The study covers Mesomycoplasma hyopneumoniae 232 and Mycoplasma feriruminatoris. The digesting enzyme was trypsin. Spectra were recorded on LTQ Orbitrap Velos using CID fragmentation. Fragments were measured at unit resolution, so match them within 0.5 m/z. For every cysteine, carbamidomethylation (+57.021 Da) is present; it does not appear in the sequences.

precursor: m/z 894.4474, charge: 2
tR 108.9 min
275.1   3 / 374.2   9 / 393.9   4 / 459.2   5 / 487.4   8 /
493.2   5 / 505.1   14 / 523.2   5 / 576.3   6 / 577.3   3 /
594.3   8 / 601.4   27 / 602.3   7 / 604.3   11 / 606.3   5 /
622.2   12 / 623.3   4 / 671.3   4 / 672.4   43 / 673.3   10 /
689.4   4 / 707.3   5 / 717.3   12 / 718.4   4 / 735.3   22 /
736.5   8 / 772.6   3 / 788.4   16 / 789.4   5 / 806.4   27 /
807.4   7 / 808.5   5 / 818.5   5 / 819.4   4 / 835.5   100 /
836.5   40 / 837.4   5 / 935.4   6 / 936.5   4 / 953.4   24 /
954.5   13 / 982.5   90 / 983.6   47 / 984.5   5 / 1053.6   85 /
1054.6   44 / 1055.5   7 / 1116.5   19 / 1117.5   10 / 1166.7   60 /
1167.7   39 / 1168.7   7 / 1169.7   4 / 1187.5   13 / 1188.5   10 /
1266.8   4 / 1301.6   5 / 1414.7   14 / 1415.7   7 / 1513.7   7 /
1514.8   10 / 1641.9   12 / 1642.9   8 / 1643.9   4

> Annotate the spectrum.
275.1 = y2, 374.2 = y3, 487.4 = y4, 601.4 = y5, 672.4 = y6, 835.5 = y7, 982.5 = y8, 1053.6 = y9, 1166.7 = y10, 772.6 = y13 2+, 523.2 = b4, 622.2 = b5, 735.3 = b6, 806.4 = b7, 953.4 = b8, 1116.5 = b9, 1187.5 = b10, 1301.6 = b11, 1414.7 = b12, 1513.7 = b13, 818.5 = y7-NH3, 505.1 = b4-H2O, 604.3 = b5-H2O, 717.3 = b6-H2O, 788.4 = b7-H2O, 935.4 = b8-H2O, 594.3 = a5, 707.3 = a6, 1641.9 = b14 or y14-NH3, 602.3 = y5 M+1, 623.3 = b5 M+1, 673.3 = y6 M+1, 718.4 = b6-H2O M+1, 736.5 = b6 M+1, 807.4 = b7 M+1, 836.5 = y7 M+1, 936.5 = b8-H2O M+1, 954.5 = b8 M+1, 983.6 = y8 M+1, 1054.6 = y9 M+1, 1117.5 = b9 M+1, 1167.7 = y10 M+1, 1188.5 = b10 M+1, 1415.7 = b12 M+1

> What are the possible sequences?
EDYDVLAFYANLVQK (confident, 99%)

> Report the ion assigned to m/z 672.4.
Ion: y6. m/z: 672.4. Corresponds to the last 6 residues (ANLVQK), charge 1+.